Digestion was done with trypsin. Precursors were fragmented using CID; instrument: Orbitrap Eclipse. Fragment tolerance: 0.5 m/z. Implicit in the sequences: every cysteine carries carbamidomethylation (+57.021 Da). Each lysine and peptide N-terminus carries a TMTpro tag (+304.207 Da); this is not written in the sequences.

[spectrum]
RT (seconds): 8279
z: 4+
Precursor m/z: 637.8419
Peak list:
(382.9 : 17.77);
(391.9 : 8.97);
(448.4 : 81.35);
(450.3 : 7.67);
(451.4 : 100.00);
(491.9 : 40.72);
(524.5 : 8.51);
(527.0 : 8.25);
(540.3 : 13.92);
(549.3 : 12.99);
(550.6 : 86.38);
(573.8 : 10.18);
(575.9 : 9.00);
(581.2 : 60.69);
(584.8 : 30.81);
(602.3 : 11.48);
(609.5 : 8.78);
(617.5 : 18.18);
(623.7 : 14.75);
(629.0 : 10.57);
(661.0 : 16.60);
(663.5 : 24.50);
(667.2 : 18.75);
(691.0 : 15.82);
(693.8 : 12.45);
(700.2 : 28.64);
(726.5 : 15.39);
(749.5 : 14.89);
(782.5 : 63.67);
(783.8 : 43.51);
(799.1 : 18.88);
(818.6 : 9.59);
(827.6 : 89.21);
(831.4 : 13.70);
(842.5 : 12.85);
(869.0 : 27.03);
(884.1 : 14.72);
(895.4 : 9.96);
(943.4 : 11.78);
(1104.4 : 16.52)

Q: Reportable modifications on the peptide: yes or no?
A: The answer is no.

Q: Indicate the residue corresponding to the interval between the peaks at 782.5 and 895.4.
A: A gap of 112.9 fits leucine or isoleucine (L/I), residue mass 113.1.

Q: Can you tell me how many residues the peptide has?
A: It contains 19 residues.

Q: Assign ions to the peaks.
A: [(451.4, "y1 +K"), (550.6, "y2 +V"), (663.5, "y3 +I"), (726.5, "y11++"), (783.8, "y12++ +D"), (827.6, "y13++ +S"), (884.1, "y14++ +I"), (782.5, "b5"), (895.4, "b6 +I"), (448.4, "b6++"), (491.9, "b7++ +S"), (584.8, "b9++ +DA"), (700.2, "b11++ +DD"), (749.5, "b12++ +V"), (799.1, "b13++ +V"), (842.5, "b14++ +S"), (943.4, "b16++ +AM"), (617.5, "b4-H2O"), (869.0, "b15-H2O++"), (575.9, "b9-H2O++ or y8++"), (691.0, "y10++ or b11-H2O++")]

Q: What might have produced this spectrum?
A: DGGTFISDADDVVSAMIVK, probability 99%